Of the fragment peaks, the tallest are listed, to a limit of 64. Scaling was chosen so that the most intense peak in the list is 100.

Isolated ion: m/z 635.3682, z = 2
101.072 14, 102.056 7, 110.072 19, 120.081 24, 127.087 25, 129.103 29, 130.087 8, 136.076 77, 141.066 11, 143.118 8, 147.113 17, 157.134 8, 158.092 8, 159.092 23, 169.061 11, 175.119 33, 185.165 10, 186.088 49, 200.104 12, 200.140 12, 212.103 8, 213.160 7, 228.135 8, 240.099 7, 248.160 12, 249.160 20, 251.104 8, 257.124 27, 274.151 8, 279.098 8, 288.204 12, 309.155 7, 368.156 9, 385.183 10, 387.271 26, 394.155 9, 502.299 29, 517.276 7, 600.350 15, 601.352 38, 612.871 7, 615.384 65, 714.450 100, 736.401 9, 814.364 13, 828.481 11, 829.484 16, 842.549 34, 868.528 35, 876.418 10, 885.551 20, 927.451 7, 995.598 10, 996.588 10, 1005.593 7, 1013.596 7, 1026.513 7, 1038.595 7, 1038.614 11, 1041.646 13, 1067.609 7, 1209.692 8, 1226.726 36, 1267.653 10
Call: ANAQK[Carbamyl]VLDVLR - 90%
Precursor error: +1.4 ppm; Intensity explained: 44%; Backbone bonds with an ion: 9 of 10; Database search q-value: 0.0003; Protein: Anthranilate phosphoribosyltransferase (trpD, A0A3R8Z0A7); Location: 506-516; Order not fixed by the main ion series: A1-N2
Assignments:
ion	m/z
y6	714.450
y5	615.384
b2	186.088
y7-NH3	868.528
y1	175.119
y4	502.299
b3	257.124
y3	387.271
y7	885.551
imm(Q)	101.072
int AQ	200.104
y2	288.204
b2-NH3	169.061
b4	385.183
int VL-CO	185.165
y8-H2O	995.598
y8-NH3	996.588
b4-NH3	368.156
a2	158.092
int VL	213.160
b3-NH3	240.099

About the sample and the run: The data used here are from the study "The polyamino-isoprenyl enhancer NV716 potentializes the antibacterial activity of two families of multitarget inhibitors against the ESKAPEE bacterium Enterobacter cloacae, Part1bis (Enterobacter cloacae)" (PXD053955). Sample source (organism): Enterobacter cloacae. Conditions of this sample: strain: ATCC 23355; material: cell lysate; extract: streptavidin enrichment of click-labelled proteins. Proteins were cut into peptides with trypsin. Measurements were performed with Q Exactive Plus as the instrument. Fragment m/z values are singly charged equivalents where a charge could be assigned, and as recorded otherwise.